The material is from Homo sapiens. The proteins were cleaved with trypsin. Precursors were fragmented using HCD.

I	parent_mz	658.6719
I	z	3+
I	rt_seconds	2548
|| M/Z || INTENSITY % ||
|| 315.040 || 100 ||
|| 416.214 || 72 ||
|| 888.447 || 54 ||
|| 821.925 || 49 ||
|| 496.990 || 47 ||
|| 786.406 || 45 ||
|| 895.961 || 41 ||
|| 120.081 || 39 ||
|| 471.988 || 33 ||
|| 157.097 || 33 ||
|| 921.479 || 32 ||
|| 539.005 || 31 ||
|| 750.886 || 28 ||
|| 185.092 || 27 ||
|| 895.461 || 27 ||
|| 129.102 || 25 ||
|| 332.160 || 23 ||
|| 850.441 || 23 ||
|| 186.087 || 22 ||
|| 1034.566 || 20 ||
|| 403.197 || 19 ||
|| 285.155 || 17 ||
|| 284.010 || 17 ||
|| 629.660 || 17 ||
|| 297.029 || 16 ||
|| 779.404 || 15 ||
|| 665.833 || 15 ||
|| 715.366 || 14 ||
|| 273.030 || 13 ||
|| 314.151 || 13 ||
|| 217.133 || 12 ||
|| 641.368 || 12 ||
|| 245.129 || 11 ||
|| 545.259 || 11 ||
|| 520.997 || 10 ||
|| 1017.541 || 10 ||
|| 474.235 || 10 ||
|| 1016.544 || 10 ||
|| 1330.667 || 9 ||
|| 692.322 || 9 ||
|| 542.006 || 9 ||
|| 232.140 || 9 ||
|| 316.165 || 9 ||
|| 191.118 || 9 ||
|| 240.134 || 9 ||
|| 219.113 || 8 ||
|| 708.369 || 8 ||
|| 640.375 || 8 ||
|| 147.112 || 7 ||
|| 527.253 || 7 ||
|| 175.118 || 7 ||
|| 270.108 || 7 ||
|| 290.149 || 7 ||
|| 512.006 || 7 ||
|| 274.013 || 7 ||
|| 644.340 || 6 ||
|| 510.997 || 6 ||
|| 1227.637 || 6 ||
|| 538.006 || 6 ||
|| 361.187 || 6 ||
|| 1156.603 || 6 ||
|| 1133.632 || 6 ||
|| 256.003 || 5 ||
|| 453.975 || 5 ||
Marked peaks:
- y1 +K, 147.11
- y4 +PGD, 416.21
- y5 +E, 545.26
- y6 +F, 692.32
- y8 +PV, 888.45
- y9 +K, 1016.54
- y12 +GQE, 1330.67
- y12^2+, 665.83
- y14^2+ +AV, 750.89
- y15^2+ +A, 786.41
- y16^2+ +A, 821.93
- y17^2+ +F, 895.46
- y18^3+ +P, 629.66
- b2 +SP, 185.09
- b3 +F, 332.16
- b4 +A, 403.20
- b5 +A, 474.24
- b7 +AV, 644.34
- y1-18, 129.10
- b3-18, 314.15
- a2, 157.10
- int GQ, 186.09
- int FA-28, 191.12
- int PF-28, 217.13
- int FA, 219.11
- int PF, 245.13
- int PGD, 270.11
- int VGQ, 285.16
- int FAA, 290.15
- int PFA, 316.17
- int FAAA, 361.19
- immonium F, 120.08
- y17^2+ isotope, 895.96
- y9 isotope, 1017.54
Peptide matches: {"SPFAAAVGQEKPVFEPGDK": 0.99}
Calculated monoisotopic mass: 1972.9894 Da
Share of listed intensity explained: 59%
Bond coverage: 12 of 18
Protein's organism: Homo sapiens
Residues whose order the peaks leave open: A6-V7, G8-E10, P12-V13, P16-D18